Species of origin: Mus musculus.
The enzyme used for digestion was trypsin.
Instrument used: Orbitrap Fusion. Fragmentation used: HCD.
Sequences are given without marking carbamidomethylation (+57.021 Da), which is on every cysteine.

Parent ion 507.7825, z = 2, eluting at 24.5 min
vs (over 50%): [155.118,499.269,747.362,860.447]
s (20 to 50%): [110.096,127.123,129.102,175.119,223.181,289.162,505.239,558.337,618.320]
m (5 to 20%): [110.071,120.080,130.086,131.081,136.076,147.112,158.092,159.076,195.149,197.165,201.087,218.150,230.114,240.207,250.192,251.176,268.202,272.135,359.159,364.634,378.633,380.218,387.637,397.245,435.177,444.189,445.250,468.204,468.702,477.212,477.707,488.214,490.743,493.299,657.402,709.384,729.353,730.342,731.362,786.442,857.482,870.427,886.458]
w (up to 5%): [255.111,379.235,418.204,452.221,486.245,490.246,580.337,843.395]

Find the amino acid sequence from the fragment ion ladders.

For the precursor at m/z 507.7825 in charge state 2+, the neutral mass is 1013.550 Da.

y fragments, read from the C-terminus, starting with one water and one proton (19.018):
y1 175.119: +156.101 = R
y2 289.162: +114.043 = N
y3 418.204: +129.042 = E
y4 505.239: +87.035 = S
y5 618.320: +113.081 = L/I
y6 747.362: +129.042 = E
y7 860.447: +113.085 = L/I
What remains between the final y ion and the whole peptide (MH+)? 154.11 = K with the terminal +26.02

From the N-terminus, the b series, with one proton (1.007) as its origin:
b1 155.118: +154.111 = K with the terminal +26.02
b2 268.202: +113.084 = L/I
b3 397.245: +129.043 = E

Result: [+26.0157]-KLELSENR, 1013.551 Da (calculated). The steps do not tell L from I, so the letters chosen there are not shown by the ladders.

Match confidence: fairly high
Ion assignments: 175.119 is y1, 289.162 is y2, 418.204 is y3, 505.239 is y4, 618.320 is y5, 747.362 is y6, 860.447 is y7, 155.118 is b1, 268.202 is b2, 397.245 is b3, 158.092 is y1-NH3, 272.135 is y2-NH3, 488.214 is y4-NH3, 729.353 is y6-H2O, 730.342 is y6-NH3, 250.192 is b2-H2O, 251.176 is b2-NH3, 379.235 is b3-H2O, 380.218 is b3-NH3, 493.299 is b4-NH3, 580.337 is b5-NH3, 127.123 is a1, 240.207 is a2, 499.269 is precursor-NH3++